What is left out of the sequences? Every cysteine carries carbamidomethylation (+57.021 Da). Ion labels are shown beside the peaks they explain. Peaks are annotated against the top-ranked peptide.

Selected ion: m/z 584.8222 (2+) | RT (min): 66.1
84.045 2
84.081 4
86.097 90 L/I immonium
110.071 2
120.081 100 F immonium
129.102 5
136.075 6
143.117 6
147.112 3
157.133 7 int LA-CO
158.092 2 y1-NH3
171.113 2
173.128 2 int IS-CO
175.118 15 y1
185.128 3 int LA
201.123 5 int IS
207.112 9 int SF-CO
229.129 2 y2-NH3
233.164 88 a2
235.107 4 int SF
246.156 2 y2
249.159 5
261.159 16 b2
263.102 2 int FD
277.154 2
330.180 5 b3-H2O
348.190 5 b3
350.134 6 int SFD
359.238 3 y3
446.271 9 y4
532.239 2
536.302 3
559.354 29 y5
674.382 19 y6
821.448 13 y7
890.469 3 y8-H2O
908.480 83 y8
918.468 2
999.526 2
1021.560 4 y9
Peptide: FISFDLSLAR
How sure: almost certain, 99%
Not ruled out: -
PTMs: none
Chemical formula: C55H85N13O15
Share of listed intensity explained: 92%
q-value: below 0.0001
Protein: Histidine--tRNA ligase, cytoplasmic (PTTT1_LOCUS33023, A0A8J9T006)
Protein positions: 262-271
Organism: Phaeodactylum tricornutum
Precursor neutral mass: 1167.630 Da

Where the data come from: Sample from Phaeodactylum tricornutum. Recorded for this sample: material: cells. Enzyme: trypsin. The instrument was Q Exactive Plus.